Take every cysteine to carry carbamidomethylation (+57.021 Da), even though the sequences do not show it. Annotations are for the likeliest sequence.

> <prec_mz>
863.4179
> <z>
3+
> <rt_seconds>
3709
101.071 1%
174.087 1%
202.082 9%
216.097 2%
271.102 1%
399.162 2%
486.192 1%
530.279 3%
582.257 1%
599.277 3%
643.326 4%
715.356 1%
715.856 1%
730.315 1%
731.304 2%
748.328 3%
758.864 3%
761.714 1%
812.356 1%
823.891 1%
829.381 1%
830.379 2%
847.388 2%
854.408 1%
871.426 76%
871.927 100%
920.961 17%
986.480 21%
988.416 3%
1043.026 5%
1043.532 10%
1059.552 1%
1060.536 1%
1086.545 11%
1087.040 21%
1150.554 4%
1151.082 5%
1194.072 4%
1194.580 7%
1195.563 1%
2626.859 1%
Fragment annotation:
101.071  imm(Q)
174.087  a2
202.082  b2
216.097  SQ internal
271.102  b3-H2O
399.162  b4-H2O
486.192  b5-H2O
530.279  y9²⁺
599.277  b6-H2O
643.326  y11²⁺
715.356  y13²⁺
715.856  y13²⁺ 13C
730.315  b7-H2O
731.304  b7-NH3
748.328  b7
758.864  y14²⁺
829.381  b8-H2O
830.379  b8-NH3
847.388  b8
871.426  y16²⁺
871.927  y16²⁺ 13C
920.961  y17²⁺
986.480  y18²⁺
1043.026  y19²⁺
1043.532  y19²⁺ 13C
1059.552  y9
1086.545  y20²⁺
1087.040  y20²⁺ 13C
1150.554  y21²⁺
1194.072  y22²⁺
1194.580  y22²⁺ 13C
Candidate peptides:
* NSSQSLMVPQSGSPEPESIRNTSR, probability 90%
Modifications: none | Chemical formula: C104H174N34O41S | Calculated mass: 2587.2296 Da | Precursor error: +0.9 ppm | Explained intensity: 95% | Bonds covered: 11 of 23 | Organism: Homo sapiens | Stretches of unproven order: N1-S2, P9-Q10, G12-S13, P14-E15, P16-R24

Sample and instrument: The sample comes from Homo sapiens. Sample conditions: method: Q Exactive, LC-MS/MS. Enzymatic digestion was performed using trypsin. MS2 fragmentation method: HCD.